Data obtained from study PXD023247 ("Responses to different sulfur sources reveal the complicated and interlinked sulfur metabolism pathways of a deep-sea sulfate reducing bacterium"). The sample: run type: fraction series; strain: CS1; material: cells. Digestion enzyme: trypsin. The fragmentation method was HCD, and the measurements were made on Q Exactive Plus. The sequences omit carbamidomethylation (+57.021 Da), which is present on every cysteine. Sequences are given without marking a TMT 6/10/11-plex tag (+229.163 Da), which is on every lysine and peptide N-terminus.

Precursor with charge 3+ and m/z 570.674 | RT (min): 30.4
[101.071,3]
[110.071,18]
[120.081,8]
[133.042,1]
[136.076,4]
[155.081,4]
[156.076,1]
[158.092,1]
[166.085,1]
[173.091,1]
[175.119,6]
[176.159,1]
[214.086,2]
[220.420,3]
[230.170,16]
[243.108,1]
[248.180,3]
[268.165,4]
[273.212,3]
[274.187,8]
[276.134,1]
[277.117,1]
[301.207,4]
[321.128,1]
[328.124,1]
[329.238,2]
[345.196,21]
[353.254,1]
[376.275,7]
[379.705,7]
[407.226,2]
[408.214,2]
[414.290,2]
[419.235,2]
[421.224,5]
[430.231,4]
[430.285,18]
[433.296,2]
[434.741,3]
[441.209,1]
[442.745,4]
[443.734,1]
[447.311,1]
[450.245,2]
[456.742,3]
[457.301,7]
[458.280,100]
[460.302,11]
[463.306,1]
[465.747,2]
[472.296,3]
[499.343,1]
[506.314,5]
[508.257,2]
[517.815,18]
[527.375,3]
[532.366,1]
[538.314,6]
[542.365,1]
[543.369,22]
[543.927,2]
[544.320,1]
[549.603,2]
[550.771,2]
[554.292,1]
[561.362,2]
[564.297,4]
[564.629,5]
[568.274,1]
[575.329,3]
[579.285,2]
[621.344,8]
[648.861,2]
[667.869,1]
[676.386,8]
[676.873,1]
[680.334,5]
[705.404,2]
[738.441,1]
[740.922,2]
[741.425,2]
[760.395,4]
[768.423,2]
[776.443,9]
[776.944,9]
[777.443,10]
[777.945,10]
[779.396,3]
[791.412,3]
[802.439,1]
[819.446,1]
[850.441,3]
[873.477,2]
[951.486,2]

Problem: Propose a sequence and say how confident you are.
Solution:
#1 ALFN[Deamidated]DKGEK [very strong, 99%]

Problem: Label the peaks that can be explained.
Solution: 517.815 is y5^2; 230.170 is tag ion; 460.302 is y4^2; 676.386 is b4; 120.081 is F immonium; 376.275 is y1; 301.207 is b1; 791.412 is b5; 575.329 is y6^2; 273.212 is a1; 414.290 is b2; 705.404 is y8^2; 648.861 is y7^2; 561.362 is b3; 667.869 is b8^2

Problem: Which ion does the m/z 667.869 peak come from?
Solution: At m/z 667.869 the ion is b8^2, which denotes the first 8 residues (ALFNDKGE), charge 2+.

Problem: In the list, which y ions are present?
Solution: y1, y4, y5, y6, y7 and y8.

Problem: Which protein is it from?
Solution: Translation initiation factor IF-2 (infB, A0A6P1ZGM7), residues 694 to 702.